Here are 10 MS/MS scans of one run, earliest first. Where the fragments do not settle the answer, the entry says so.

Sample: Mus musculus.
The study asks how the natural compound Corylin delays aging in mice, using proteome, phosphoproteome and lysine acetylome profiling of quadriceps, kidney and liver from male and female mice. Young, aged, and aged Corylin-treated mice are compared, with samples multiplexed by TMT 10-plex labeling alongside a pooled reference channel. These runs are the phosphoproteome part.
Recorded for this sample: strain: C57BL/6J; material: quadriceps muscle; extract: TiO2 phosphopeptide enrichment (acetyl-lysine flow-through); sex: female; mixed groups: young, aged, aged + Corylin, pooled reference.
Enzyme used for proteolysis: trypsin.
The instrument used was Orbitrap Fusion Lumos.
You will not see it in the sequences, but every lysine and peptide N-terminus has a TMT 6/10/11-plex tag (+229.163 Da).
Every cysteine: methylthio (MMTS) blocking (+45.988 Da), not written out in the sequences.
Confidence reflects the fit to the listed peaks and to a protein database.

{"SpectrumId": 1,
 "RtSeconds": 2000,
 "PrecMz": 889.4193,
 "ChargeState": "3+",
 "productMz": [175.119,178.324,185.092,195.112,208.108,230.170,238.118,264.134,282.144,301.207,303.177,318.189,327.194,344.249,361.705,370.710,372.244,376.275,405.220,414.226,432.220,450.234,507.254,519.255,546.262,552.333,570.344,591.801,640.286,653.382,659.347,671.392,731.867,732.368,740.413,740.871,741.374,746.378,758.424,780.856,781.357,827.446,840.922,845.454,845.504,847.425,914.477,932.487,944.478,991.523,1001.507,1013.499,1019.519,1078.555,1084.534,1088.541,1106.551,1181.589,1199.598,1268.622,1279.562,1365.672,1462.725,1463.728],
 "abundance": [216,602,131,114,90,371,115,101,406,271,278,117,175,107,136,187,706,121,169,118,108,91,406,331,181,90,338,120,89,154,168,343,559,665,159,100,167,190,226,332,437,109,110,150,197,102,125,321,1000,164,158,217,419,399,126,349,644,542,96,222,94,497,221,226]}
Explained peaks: y1 +R at 175.119, y3 +GA at 303.177, y4 +Q[Deamidated] at 432.220, y5 +N at 546.262, y6 +L at 659.347, y7 +S at 746.378, y8 +T at 847.425, y9 +P at 944.478, y12 +PAS[Phospho] at 1279.562, y12++ at 640.286, y15++ +PPS at 780.856, b1 +A at 301.207, b2 +A at 372.244, b4 +PT at 570.344, b5 +T at 671.392, b6 +S at 758.424, b7 +S at 845.454, b8 +S at 932.487, b9 +S at 1019.519, b10 +S at 1106.551, y10-H3PO4 at 1013.499, y10-H3PO4++ at 507.254, y11-H3PO4 at 1084.534, y12-H3PO4 at 1181.589, y13-H3PO4 at 1268.622, y14-H3PO4 at 1365.672, y15-H3PO4 at 1462.725, y15-H3PO4++ at 731.867, b4-H2O at 552.333, b5-H2O at 653.382, b6-H2O at 740.413, b7-H2O at 827.446, b8-H2O at 914.477, b9-H2O at 1001.507, b10-H2O at 1088.541, a2 at 344.249, a9 at 991.523, a10 at 1078.555, SP internal at 185.092, PP internal at 195.112, SPP-H2O internal at 264.134, SPP internal at 282.144, PPSPA internal at 450.234, whole tag at 230.170, y15-H3PO4++ isotope at 732.368, y15++ isotope at 781.357, y15-H3PO4 isotope at 1463.728
Candidates:
- AAPTTSSSSSPPSPAS[Phospho]PTSLNQ[Deamidated]GAR | 85%

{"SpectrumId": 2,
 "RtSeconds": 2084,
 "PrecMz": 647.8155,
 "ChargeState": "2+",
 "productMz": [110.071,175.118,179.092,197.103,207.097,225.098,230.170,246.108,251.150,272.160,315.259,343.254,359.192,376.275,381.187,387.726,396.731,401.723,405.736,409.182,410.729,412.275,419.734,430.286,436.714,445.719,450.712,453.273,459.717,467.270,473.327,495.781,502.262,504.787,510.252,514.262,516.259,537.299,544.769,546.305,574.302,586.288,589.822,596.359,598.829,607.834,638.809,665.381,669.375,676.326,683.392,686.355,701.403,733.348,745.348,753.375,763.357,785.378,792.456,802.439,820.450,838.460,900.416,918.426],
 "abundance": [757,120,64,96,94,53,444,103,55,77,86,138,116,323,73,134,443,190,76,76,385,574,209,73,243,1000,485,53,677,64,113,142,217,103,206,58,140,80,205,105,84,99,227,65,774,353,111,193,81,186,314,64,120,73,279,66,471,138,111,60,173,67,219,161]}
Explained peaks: y2 +TS at 207.097, y5 +HIG at 514.262, y8 +PSS at 785.378, b1 +L at 343.254, b2 +S[Phospho] at 510.252, b6 at 918.426, b6++ at 459.717, b7++ +I at 516.259, b8++ +G at 544.769, y3-H2O at 246.108, y4-H2O at 359.192, b2-H3PO4 at 412.275, b4-H3PO4 at 596.359, b4-H2O at 676.326, b5-H3PO4 at 683.392, b5-H2O at 763.357, b6-H3PO4 at 820.450, b6-H2O at 900.416, b6-H3PO4++ at 410.729, b6-H2O++ at 450.712, b7-H3PO4++ at 467.270, b8-H3PO4++ at 495.781, b9-H3PO4++ at 546.305, b9-H2O++ at 586.288, a1 at 315.259, p-H3PO4++ at 598.829, p-H2O++ at 638.809, SH-CO internal at 197.103, SH internal at 225.098, HI internal at 251.150, IGT internal at 272.160, PSSH internal at 409.182, imm(H) at 110.071, whole tag at 230.170
Candidates:
- LS[Phospho]PSSHIGTS | 99%

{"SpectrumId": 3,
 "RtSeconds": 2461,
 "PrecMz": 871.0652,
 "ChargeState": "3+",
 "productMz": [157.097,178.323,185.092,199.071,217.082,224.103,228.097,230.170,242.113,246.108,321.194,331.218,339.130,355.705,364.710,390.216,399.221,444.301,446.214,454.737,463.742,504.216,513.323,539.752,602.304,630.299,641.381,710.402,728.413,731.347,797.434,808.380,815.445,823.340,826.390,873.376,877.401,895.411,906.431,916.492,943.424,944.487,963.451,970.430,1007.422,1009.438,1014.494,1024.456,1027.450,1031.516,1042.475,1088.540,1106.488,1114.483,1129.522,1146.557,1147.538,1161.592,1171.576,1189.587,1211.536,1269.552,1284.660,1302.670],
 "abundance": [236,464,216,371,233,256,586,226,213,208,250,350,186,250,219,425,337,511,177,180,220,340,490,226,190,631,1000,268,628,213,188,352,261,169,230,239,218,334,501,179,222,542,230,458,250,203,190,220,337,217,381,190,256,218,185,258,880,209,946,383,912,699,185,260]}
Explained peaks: y8 at 873.376, y9 +P at 970.430, y10 +G at 1027.450, y11 +S at 1114.483, y12 +P at 1211.536, b1 +T at 331.218, b2 +L at 444.301, b5 +S[Phospho]QS at 826.390, y9-CH4SO at 906.431, y10-CH4SO at 963.451, y10-H2O at 1009.438, y12-CH4SO at 1147.538, b3-H3PO4 at 513.323, b4-H3PO4 at 641.381, b5-H3PO4 at 728.413, b5-H2O at 808.380, b6-H3PO4 at 815.445, b6-H2O at 895.411, b7-H3PO4 at 944.487, b7-H2O at 1024.456, b8-H3PO4 at 1031.516, b9-H3PO4 at 1088.540, b10-H3PO4 at 1189.587, b10-H2O at 1269.552, b11-H3PO4 at 1302.670, PS-CO internal at 157.097, PS internal at 185.092, SE-H2O internal at 199.071, SE internal at 217.082, PSG-H2O internal at 224.103, SGT-H2O internal at 228.097, PSG internal at 242.113, SGT internal at 246.108, TLPS internal at 399.221, whole tag at 230.170
Candidates:
- TLS[Phospho]QSSESGTLPSGPPGHTM[Oxidation]EVS | 75%
- TLS[Phospho]QSSESGTLPSGPP[Oxidation]GHTMEVS | 20%
Localization is not certain.

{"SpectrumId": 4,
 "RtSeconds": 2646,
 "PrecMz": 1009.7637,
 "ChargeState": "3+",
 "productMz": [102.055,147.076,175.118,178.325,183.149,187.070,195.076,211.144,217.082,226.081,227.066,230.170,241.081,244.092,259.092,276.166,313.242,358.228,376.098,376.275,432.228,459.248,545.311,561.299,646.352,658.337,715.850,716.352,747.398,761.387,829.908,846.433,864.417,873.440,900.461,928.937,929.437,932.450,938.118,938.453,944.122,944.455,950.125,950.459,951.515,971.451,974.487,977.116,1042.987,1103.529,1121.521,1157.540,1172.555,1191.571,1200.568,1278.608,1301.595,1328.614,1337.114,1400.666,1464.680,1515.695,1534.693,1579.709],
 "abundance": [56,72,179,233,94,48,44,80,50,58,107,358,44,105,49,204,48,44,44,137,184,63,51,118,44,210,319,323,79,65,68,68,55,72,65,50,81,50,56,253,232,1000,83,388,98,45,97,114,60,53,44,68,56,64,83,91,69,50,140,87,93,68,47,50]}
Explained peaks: y1 +R at 175.118, y2 +T at 276.166, y6 at 646.352, y7 +T at 747.398, b2 +SD at 432.228, b3 +I at 545.311, b5 +SE at 761.387, b6++ +R at 459.248, b10++ at 658.337, b11++ +D at 715.850, b13++ +VE at 829.908, y9-H3PO4 at 873.440, y10-H3PO4 at 974.487, y11-H3PO4 at 1103.529, b6-NH3 at 900.461, b14-H3PO4++ at 864.417, b15-H3PO4++ at 928.937, imm(E) at 102.055, whole tag at 230.170, b11++ isotope at 716.352, b15-H3PO4++ isotope at 929.437
Candidates:
- SDISERPSVDDVES[Phospho]ETGS[Phospho]TGALETR via the M+1 peak | 90%
- SDISERPSVDDVES[Phospho]ET[Phospho]GSTGALETR via the M+1 peak | 5%
Localization is not certain.

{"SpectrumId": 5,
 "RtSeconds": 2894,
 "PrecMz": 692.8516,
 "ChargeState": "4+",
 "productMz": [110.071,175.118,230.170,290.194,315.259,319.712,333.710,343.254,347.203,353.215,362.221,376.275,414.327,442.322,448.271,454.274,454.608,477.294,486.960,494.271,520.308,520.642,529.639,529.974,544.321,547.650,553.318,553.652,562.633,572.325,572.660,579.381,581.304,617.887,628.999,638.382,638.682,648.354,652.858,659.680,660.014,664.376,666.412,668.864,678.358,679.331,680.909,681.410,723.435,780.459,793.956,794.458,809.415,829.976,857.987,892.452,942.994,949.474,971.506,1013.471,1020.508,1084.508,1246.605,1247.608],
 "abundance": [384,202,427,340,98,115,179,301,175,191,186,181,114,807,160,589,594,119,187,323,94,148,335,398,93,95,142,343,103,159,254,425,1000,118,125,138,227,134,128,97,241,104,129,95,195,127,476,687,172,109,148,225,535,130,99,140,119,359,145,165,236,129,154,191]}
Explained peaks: y1 +R at 175.118, y3 +AT at 347.203, y4 +F at 494.271, y5 +S at 581.304, y7 +DL at 809.415, y9 +GM[Oxidation] at 1013.471, y10 +A at 1084.508, b1 +L at 343.254, b2 +V at 442.322, b3 +H at 579.381, b3++ at 290.194, b4 +S at 666.412, b4++ at 333.710, b5 +G at 723.435, b5++ at 362.221, b8++ +PGK at 617.887, y8-CH4SO at 892.452, y9-CH4SO at 949.474, y10-CH4SO at 1020.508, y12-CH4SO at 1246.605, b5-H2O++ at 353.215, b10-H3PO4++ at 680.909, b12-H3PO4++ at 793.956, b14-H3PO4++ at 857.987, a1 at 315.259, a2 at 414.327, imm(H) at 110.071, whole tag at 230.170, b10-H3PO4++ isotope at 681.410, b12-H3PO4++ isotope at 794.458, y12-CH4SO isotope at 1247.608
Candidates:
- LVHSGPGKGS[Phospho]PQ[Deamidated]AGM[Oxidation]DLSFATR | 75%
- LVHSGPGKGS[Phospho]PQAGM[Oxidation]DLSFATR via the M+1 peak | 10%
A deamidated peptide is hard to tell from a heavier isotope of the unmodified one.

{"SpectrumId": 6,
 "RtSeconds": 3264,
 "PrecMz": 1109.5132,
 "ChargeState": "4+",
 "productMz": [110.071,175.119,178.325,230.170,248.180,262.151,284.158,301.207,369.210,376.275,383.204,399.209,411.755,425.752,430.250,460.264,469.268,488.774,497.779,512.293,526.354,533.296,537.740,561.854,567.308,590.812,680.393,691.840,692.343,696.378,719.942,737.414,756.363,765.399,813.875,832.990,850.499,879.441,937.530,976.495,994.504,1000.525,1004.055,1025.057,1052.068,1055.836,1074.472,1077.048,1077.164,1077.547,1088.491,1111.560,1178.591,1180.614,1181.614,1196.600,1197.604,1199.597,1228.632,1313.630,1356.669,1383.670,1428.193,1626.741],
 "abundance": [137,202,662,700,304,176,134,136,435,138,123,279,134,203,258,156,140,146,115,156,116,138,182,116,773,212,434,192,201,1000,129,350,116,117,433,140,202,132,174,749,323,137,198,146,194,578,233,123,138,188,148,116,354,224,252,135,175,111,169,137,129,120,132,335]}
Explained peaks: y1 +R at 175.119, y2 +S at 262.151, y3 +H at 399.209, y4 +L at 512.293, y6 +PS at 696.378, y9 +PNS[Phospho] at 1074.472, y9++ at 537.740, b1 +A at 301.207, b2 +E at 430.250, b3 +H at 567.308, b3++ at 284.158, b4 +L at 680.393, b5 +G at 737.414, b5++ at 369.210, b6 +L at 850.499, b6++ at 425.752, b7 +S at 937.530, b7++ at 469.268, b8++ +G at 497.779, b9++ +A at 533.296, b10 +D at 1180.614, b10++ at 590.812, b12++ +SD at 691.840, b13++ +E at 756.363, b14 +D at 1626.741, b14++ at 813.875, b23++ at 1313.630, y7-H3PO4 at 765.399, y7-H3PO4++ at 383.204, y8-H3PO4 at 879.441, y9-H3PO4 at 976.495, y10-H3PO4 at 1077.547, y11-H3PO4 at 1178.591, b7-H2O++ at 460.264, b8-H2O++ at 488.774, b18-NH3++ at 1111.560, PAK internal at 526.354, imm(H) at 110.071, whole tag at 230.170, b12++ isotope at 692.343, b10 isotope at 1181.614
Candidates:
- AEHLGLSGADSDEDPAKSASGGDLNGCVTTPNS[Phospho]PSLHSR via the M+1 peak | 99%

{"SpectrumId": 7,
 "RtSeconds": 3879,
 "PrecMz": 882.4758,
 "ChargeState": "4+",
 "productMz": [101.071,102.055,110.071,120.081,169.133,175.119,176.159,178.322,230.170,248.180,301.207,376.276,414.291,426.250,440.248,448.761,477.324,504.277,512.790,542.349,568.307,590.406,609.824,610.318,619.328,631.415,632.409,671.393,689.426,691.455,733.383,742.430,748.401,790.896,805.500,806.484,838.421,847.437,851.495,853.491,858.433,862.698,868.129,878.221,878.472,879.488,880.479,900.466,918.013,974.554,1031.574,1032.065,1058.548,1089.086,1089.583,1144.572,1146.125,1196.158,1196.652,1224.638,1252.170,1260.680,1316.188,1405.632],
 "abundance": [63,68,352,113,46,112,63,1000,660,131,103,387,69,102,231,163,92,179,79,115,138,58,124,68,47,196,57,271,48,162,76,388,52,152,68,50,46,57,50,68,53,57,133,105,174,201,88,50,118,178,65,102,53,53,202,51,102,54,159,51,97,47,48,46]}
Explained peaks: y1 +K at 376.276, y2 +T at 477.324, y3 +L at 590.406, y4 +T at 691.455, y5 +N at 805.500, y7++ +KV at 631.415, y11++ at 853.491, y12++ +Q[Deamidated] at 918.013, y13++ +L at 974.554, y14++ +D at 1032.065, y15++ +D at 1089.583, y16++ +L at 1146.125, y17++ +T at 1196.652, y18++ +Q at 1260.680, b1 +A at 301.207, b2 +L at 414.291, b3 +Q at 542.349, b4 +E at 671.393, b5 +A at 742.430, b6 +H at 879.488, b6++ at 440.248, b7++ +Q at 504.277, b8++ +Q at 568.307, y18-NH3++ at 1252.170, y19-NH3++ at 1316.188, b9-H2O++ at 609.824, b9-NH3++ at 610.318, b13-NH3++ at 838.421, a6 at 851.495, p-NH3++++ at 878.221, imm(Q) at 101.071, imm(E) at 102.055, imm(H) at 110.071, whole tag at 230.170, p-NH3++++ isotope at 878.472
Candidates:
- ALQEAHQQTLDDLQ[Deamidated]AEEDKVNTLTK | 55%
- ALQEAHQQ[Deamidated]TLDDLQAEEDKVNTLTK | 15%
Localization is not certain.

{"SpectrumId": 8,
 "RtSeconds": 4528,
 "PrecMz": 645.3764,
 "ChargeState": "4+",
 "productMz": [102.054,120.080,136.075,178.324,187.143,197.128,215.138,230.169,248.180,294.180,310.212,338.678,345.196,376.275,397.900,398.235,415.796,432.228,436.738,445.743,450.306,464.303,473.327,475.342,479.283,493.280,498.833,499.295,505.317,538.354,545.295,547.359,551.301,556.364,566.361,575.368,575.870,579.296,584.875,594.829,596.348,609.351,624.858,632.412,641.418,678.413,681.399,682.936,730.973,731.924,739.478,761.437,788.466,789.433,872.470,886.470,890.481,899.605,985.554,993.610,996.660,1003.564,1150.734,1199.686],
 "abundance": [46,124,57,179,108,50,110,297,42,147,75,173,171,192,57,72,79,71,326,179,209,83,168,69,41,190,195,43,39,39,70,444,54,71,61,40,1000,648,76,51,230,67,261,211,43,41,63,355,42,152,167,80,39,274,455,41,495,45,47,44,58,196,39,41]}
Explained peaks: y1 +K at 376.275, y2 +P at 473.327, y3++ +K at 415.796, y4++ +S[Phospho] at 499.295, y6++ +PP at 596.348, y6+++ at 397.900, y7++ +G at 624.858, y8++ +L at 681.399, y9++ +T at 731.924, y10++ +I at 788.466, b1 +N[Deamidated] at 345.196, b2 +S at 432.228, b3 +F at 579.296, b5 +PI at 789.433, b6 +T at 890.481, b7 +I at 1003.564, y4-H3PO4 at 899.605, y4-H3PO4++ at 450.306, y5-H3PO4 at 996.660, y5-H3PO4++ at 498.833, y6-H3PO4++ at 547.359, y7-H3PO4 at 1150.734, y7-H3PO4++ at 575.870, y8-H3PO4++ at 632.412, y9-H3PO4++ at 682.936, y10-H3PO4++ at 739.478, b6-H2O at 872.470, b7-H2O at 985.554, b9-H2O at 1199.686, a3 at 551.301, a5 at 761.437, IT-CO internal at 187.143, IT-H2O internal at 197.128, IT internal at 215.138, imm(F) at 120.080, whole tag at 230.169, y6+++ isotope at 398.235
Candidates:
- N[Deamidated]SFPITIITLGPPS[Phospho]KPK | 90%

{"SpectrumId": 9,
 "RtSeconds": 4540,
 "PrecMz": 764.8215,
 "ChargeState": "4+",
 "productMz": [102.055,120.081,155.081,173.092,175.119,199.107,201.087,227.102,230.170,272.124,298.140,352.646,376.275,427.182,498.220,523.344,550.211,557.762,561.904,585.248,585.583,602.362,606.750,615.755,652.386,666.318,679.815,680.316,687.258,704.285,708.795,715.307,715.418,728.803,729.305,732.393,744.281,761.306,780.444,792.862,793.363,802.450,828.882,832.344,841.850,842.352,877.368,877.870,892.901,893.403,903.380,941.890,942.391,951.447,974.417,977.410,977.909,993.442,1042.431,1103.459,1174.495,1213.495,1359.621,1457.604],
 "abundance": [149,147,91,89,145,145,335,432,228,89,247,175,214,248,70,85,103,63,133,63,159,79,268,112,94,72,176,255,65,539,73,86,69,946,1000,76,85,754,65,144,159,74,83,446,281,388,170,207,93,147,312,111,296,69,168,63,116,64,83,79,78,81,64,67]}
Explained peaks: y1 +R at 175.119, y4 +PCE at 550.211, y6 +PG at 704.285, y6++ at 352.646, y7 +G at 761.306, y8 +A at 832.344, y9 +A at 903.380, y10 +A at 974.417, y11 +Q[Deamidated] at 1103.459, y12 +A at 1174.495, b7++ at 615.755, b9++ +PE at 728.803, b11++ +PE at 841.850, b12++ +A at 877.368, b13++ +E at 941.890, b14++ +A at 977.410, y6-NH3 at 687.258, y7-NH3 at 744.281, b3-H3PO4 at 602.362, b7-H2O++ at 606.750, b9-H3PO4++ at 679.815, b11-H3PO4++ at 792.862, b13-H3PO4++ at 892.901, GP internal at 155.081, EA-CO internal at 173.092, PE-CO internal at 199.107, EA internal at 201.087, PE internal at 227.102, AEA internal at 272.124, PEA internal at 298.140, EPEA internal at 427.182, PEAEA internal at 498.220, imm(E) at 102.055, imm(F) at 120.081, whole tag at 230.170, b9-H3PO4++ isotope at 680.316, b9++ isotope at 729.305, b11-H3PO4++ isotope at 793.363, b11++ isotope at 842.352, b12++ isotope at 877.870, b13-H3PO4++ isotope at 893.403, b14++ isotope at 977.909
Candidates:
- RFS[Phospho]FCFSPEPEAEAQ[Deamidated]AAAGPGPCER | 80%
- RFSFCFS[Phospho]PEPEAEAQAAAGPGPCER via the M+1 peak | 10%

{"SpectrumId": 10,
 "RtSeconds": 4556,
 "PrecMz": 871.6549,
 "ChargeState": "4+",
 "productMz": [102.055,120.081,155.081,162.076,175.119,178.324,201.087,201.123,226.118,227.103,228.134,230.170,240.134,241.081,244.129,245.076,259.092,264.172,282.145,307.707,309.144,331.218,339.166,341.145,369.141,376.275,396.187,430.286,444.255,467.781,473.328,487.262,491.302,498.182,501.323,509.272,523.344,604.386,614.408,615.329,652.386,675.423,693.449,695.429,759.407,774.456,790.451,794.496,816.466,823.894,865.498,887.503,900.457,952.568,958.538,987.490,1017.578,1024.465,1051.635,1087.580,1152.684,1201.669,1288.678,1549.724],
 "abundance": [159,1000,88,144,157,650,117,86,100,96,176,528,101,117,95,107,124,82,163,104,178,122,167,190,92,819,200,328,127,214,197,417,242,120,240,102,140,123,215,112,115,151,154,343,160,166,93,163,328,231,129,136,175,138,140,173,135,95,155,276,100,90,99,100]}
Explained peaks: y1 +R at 175.119, y5 at 487.262, b1 +T at 331.218, b2 +V at 430.286, b3 +A at 501.323, b4 +I at 614.408, b6 +SD at 816.466, b7 +A at 887.503, b8 +A at 958.538, b9 +Q[Deamidated] at 1087.580, a3 at 473.328, PQD internal at 341.145, imm(F) at 120.081, whole tag at 230.170
Candidates:
- TVAISDAAQ[Deamidated]LPQDYCTTPGGTLFS[Phospho]TTPGGTR via the M+1 peak | 55%
- TVAISDAAQLPQDY[Phospho]CTTPGGTLFSTTPGGTR via the M+2 peak | 20%
- TVAISDAAQLPQDYCTT[Phospho]PGGTLFSTTPGGTR via the M+2 peak | 5%